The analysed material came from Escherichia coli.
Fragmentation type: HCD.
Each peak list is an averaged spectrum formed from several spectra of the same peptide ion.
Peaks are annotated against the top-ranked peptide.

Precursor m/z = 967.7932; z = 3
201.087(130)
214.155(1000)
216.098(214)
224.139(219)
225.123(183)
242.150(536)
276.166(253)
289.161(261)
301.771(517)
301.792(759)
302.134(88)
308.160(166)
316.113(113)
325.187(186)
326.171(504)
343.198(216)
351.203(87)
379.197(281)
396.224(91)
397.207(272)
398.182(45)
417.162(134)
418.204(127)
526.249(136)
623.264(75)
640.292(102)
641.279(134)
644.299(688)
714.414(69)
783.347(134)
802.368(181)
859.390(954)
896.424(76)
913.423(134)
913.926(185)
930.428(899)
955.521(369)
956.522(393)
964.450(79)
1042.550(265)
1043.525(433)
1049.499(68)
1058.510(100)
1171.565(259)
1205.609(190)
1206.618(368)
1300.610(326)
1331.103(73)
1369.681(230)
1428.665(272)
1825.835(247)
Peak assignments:
mz,ion
289.161,y2
418.204,y3
644.299,y5
802.368,y7
859.390,y8
930.428,y9
1171.565,y11
1300.610,y12
1428.665,y13
1825.835,y16
913.423,y16^2
242.150,b2
343.198,b3
224.139,b2-H2O
225.123,b2-NH3
325.187,b3-H2O
326.171,b3-NH3
396.224,b4-H2O
397.207,b4-NH3
526.249,b5-NH3
640.292,b6-H2O
641.279,b6-NH3
1058.510,b10-H2O
214.155,a2
201.087,int. AE
216.098,int. GGT
302.134,int. TAE
316.113,int. AED
398.182,int. PYH
417.162,int. TAED
783.347,int. PYHQEQ
913.926,y16^2 isotope
Peptide candidates:
1) QLTAEDFGLTPYHQEQLAGGTPEENR (very strong)
Molecular formula: C125H189N35O45
Calculated mass: 2900.3577 Da
Source protein: Bifunctional protein TrpGD (trpGD, P00904)
Taxon: Escherichia coli
Order taken from the database: Q1-L2, A4-T10, P11-H13, Q16-L17, G20-T21, P22-E23, N25-R26